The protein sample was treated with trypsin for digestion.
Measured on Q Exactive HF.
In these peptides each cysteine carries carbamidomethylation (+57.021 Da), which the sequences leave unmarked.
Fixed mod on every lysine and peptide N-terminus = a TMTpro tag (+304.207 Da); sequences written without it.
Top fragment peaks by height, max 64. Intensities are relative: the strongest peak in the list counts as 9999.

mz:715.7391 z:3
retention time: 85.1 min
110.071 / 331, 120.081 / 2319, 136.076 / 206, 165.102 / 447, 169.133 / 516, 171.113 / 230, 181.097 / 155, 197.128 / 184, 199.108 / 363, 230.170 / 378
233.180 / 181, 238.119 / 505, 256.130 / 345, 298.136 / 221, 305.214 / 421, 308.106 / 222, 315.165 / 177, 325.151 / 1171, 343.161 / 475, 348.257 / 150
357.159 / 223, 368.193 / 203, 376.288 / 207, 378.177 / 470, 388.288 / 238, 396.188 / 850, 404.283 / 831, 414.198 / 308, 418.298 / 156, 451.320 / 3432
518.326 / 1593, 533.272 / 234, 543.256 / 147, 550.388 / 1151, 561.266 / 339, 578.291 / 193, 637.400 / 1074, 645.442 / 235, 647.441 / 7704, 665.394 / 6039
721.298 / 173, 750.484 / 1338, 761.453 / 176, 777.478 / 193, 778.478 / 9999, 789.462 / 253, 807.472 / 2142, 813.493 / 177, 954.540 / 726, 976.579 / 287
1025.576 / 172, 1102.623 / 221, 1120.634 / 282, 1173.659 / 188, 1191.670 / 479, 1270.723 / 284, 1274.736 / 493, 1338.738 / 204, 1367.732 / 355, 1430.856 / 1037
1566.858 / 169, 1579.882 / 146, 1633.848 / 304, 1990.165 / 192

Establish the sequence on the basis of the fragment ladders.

With m/z 715.7391 and charge 3+, the precursor has a neutral mass of 2144.195 Da.

The y-ion series, read from the C-terminus, with a start of 19.018 (water plus a proton):
y1 451.320: +432.302 = K(+304.21)
y2 550.388: +99.068 = V
y3 647.441: +97.053 = P
y4 807.472: +160.031 = C(+57.02)
y5 954.540: +147.068 = F
y6 1025.576: +71.036 = A
y? 1367.732: +342.156 = a gap, left open
End of the y ladder to MH+: 777.47 = a gap, left open

b-ion series, N-terminus onward, starting at 1.007 (a proton):
b1 404.283: +403.276 = V with the terminal +304.21
b2 518.326: +114.043 = N
b3 665.394: +147.068 = F
b4 778.478: +113.084 = L/I
b6 976.579: +198.101 = a gap that fits P + T (order open)
b8 1120.634: +144.055 = a gap that fits G + S (order open)
b9 1191.670: +71.036 = A
b10 1338.738: +147.068 = F

The steps fix VNFL[198.101][144.055]AFCPVK, where a mass stands for residues that they leave open. L stands for leucine or isoleucine, which have the same mass.

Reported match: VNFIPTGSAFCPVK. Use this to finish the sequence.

Gap 198.101 -> PT (198.100)
Gap 144.055 -> GS (144.053)
Peptide mass: 2144.195 Da (calculated).

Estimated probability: 0.99
Labelled peaks:
mz,ion
451.320,y1
550.388,y2
647.441,y3
807.472,y4
954.540,y5
1025.576,y6
1367.732,y10
404.283,b1
518.326,b2
665.394,b3
778.478,b4
976.579,b6
1120.634,b8
1191.670,b9
1338.738,b10
789.462,y4-H2O
761.453,b4-NH3
1102.623,b8-H2O
1173.659,b9-H2O
376.288,a1
637.400,a3
750.484,a4
169.133,int. PV-CO
171.113,int. PT-CO
181.097,int. PT-H2O
197.128,int. PV
199.108,int. PT
238.119,int. PTG-H2O
256.130,int. PTG
308.106,int. FC
343.161,int. PTGS
357.159,int. CPV
414.198,int. PTGSA
561.266,int. PTGSAF
120.081,immonium F
305.214,tag ion